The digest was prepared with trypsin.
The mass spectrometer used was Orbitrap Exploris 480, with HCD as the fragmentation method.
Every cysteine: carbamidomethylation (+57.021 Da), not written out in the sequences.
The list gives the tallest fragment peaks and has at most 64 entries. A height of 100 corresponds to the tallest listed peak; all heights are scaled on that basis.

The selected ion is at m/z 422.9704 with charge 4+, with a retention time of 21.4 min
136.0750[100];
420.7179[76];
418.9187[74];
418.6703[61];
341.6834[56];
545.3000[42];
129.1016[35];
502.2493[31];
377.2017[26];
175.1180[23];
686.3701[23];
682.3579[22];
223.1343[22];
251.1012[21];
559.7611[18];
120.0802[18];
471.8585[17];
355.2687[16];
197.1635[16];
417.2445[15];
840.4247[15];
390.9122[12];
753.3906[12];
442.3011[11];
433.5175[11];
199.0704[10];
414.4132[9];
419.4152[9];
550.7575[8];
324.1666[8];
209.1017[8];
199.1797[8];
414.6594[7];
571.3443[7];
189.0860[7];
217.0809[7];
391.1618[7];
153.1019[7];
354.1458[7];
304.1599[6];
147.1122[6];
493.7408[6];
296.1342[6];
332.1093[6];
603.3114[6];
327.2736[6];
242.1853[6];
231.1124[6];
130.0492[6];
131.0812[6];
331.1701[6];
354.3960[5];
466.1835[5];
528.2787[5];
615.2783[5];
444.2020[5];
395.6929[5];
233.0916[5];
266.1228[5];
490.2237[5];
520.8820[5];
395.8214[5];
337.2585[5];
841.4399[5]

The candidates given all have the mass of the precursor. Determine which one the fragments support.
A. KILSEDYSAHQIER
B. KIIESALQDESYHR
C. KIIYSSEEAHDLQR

A fits best.

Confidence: 0.99
Annotated peaks:
ion	m/z
Y immonium	136.0750
y1	175.1180
int(SE-CO)	189.0860
int(SE-H2O)	199.0704
int(AH)	209.1017
int(SE)	217.0809
int(YS-H2O)	233.0916
b2	242.1853
int(YS)	251.1012
int(HQ)	266.1228
int(SAH)	296.1342
y2	304.1599
a3	327.2736
int(SED)	332.1093
b3-H2O	337.2585
y5++	341.6834
b3	355.2687
y6++	377.2017
y3	417.2445
y7++	420.7179
b4	442.3011
y8-NH3++	493.7408
y8++	502.2493
y4-NH3	528.2787
y4	545.3000
y9-H2O++	550.7575
y9++	559.7611
b5	571.3443
y10-H2O++	615.2783
y5	682.3579
b6	686.3701
y6	753.3906
y7	840.4247